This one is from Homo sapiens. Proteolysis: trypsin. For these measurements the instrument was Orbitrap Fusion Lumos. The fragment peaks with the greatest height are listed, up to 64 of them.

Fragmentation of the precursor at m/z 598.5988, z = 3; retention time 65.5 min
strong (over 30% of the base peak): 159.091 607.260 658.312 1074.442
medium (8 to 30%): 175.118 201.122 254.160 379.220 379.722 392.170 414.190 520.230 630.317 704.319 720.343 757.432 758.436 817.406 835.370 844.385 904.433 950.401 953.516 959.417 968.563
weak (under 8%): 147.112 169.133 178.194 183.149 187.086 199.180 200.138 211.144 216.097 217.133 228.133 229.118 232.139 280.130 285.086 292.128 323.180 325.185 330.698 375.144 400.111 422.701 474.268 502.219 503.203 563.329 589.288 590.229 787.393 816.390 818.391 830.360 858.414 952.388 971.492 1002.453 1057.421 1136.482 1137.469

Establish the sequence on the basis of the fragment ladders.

A neutral mass of 1792.775 Da follows from the precursor at m/z 598.5988 with charge 3+.

Stepping through the y ions from the C-terminus, beginning from water plus a proton (19.018):
y1 175.118: +156.100 = R
y2 232.139: +57.021 = G
y3 392.170: +160.031 = C(+57.02)
y4 520.230: +128.060 = Q
y5 607.260: +87.030 = S
y6 720.343: +113.083 = L/I
y7 835.370: +115.027 = D
y8 950.401: +115.031 = tentatively D
y9 1136.482: +186.081 = W
From the last y ion to the whole peptide (MH+): 657.30 = a gap (residues unknown)

The b series is read from the N-terminus and starts from a proton (1.007):
b2 254.160: +253.153 = a gap consistent with P + R
b3 414.190: +160.030 = C(+57.02)
b5 658.312: +244.122 = a gap consistent with F + P, or L/I + M
b6 844.385: +186.073 = W
b7 959.417: +115.032 = tentatively D
b8 1074.442: +115.025 = D

So far the sequence reads <253.153>C[Carbamidomethyl]<244.122>W<115.032>DLSQC[Carbamidomethyl]GR, with masses in place of the unread parts. L = Leu or Ile.

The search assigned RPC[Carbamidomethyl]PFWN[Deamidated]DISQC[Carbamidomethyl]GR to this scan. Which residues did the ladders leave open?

RP weighs 253.154, for the gap of 253.153.
PF weighs 244.121, for the gap of 244.122.
N[Deamidated] weighs 115.027, for the gap of 115.032.
The whole peptide comes to 1792.777 Da, against 1792.775 measured.

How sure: 99%
Labelled peaks:
y1: 175.118
y2: 232.139
y3: 392.170
y4: 520.230
y5: 607.260
y6: 720.343
y7: 835.370
y8: 950.401
y9: 1136.482
b2: 254.160
b3: 414.190
b5: 658.312
b6: 844.385
b6++: 422.701
b7: 959.417
b8: 1074.442
y3-NH3: 375.144
y4-H2O: 502.219
y4-NH3: 503.203
y5-NH3: 590.229
b8-NH3: 1057.421
a5: 630.317
a6: 816.390
internal-IS: 201.122
internal-SQ: 216.097
internal-DI: 229.118
Imm-W: 159.091